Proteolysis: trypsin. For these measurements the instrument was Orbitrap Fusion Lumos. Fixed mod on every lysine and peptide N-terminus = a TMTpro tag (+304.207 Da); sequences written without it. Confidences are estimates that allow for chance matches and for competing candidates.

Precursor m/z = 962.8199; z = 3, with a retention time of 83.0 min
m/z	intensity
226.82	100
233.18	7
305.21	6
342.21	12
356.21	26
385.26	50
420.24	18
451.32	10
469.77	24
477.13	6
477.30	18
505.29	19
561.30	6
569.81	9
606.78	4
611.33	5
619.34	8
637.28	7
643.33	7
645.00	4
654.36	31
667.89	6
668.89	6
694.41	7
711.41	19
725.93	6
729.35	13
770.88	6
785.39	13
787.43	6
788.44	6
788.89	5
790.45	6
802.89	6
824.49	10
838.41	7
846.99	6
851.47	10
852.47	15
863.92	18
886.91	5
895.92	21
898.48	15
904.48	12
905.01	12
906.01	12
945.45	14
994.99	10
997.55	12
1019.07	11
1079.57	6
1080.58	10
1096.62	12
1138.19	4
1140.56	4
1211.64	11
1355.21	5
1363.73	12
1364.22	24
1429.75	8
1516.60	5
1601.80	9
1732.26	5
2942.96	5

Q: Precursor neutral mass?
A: 2885.438 Da, i.e. (m/z − 1.00728) × 3.

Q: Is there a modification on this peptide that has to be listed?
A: Yes, it is modified: oxidation on M9.

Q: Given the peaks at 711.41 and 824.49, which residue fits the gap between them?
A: The residue matching the gap of 113.08 is leucine or isoleucine (L/I), residue mass 113.08.

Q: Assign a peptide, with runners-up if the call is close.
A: ATPHINAEM(ox)GDFADVVLMPGDPLR
Chance of being right: 99%

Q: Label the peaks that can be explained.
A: y3 = 385.26 | y6 = 654.36 | y7 = 785.39 | y8 = 898.48 | y9 = 997.55 | y10 = 1096.62 | y11 = 1211.64 | y13 = 1429.75 | y15 = 1601.80 | b2 = 477.30 | b4 = 711.41 | b4^2 = 356.21 | b5 = 824.49 | b6^2 = 469.77 | b7^2 = 505.29 | b8^2 = 569.81 | b9^2 = 643.33 | b11^2 = 729.35 | b12^2 = 802.89 | b13^2 = 838.41 | b14^2 = 895.92 | b15^2 = 945.45 | b16^2 = 994.99 | b8-17^2 = 561.30 | b14-18^2 = 886.91 | cleaved tag = 305.21
Likely co-fragmented peptide: DQAGIDKIMIDLDGTENK, 3+, precursor 963.53. Ions: y1 = 451.32 | b3 = 619.34 | y3 = 694.41 | y5 = 852.47 | y7 = 1080.58